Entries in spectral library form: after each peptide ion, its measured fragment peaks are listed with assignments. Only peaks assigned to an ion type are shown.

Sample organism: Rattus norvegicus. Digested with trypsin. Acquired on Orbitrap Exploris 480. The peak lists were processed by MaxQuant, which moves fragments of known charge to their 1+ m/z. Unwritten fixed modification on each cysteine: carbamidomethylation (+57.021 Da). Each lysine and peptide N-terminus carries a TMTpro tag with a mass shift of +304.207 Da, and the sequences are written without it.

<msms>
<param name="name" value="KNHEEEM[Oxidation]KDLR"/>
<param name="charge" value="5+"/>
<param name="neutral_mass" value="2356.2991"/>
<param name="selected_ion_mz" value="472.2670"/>
<moz>110.071 175.118 288.202 305.213 369.261 416.239 459.465 486.297 851.557 960.619 988.615 1117.657 1176.651</moz>
<relInt>887 240 999 128 173 218 52 57 788 450 679 246 233</relInt>
<ion>"imm H" "y(1)" "y(2)" "whole tag" "b(1)++" "b(5)+++" "precursor-CH4SO^5" "b(3)-NH3++" "b(2)" "a(3)" "b(3)" "b(4)" "y(7)-CH4SO"</ion>
</msms>
P(correct): 0.99